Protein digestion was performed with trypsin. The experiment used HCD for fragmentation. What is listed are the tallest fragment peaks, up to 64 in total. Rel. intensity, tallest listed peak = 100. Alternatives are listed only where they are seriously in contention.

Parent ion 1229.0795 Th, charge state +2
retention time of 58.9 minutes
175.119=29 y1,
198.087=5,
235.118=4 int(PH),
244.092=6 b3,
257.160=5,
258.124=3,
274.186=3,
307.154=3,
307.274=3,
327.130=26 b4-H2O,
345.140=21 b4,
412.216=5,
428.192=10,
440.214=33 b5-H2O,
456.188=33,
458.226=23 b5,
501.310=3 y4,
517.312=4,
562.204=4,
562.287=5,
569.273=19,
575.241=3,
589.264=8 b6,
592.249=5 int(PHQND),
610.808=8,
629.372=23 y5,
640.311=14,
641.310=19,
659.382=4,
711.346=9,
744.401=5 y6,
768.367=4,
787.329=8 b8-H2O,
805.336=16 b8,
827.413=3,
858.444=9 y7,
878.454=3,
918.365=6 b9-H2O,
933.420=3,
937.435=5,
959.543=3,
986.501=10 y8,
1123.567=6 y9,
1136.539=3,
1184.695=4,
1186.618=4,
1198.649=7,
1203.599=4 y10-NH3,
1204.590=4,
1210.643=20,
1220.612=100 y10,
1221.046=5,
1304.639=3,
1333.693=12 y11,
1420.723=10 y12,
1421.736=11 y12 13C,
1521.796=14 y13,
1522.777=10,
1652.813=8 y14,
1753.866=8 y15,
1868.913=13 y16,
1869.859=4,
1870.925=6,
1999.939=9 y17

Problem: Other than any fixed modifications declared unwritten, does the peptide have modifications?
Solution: Yes, report acetylation on the N-terminus.

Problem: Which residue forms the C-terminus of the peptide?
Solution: R = arginine.

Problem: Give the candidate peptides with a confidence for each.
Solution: (ac)-SGGTIMDTMTSLPHQNDQNVIR - 98%

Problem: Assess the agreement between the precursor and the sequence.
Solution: Referenced to the computed m/z of 1229.0785, the error is +0.8 ppm.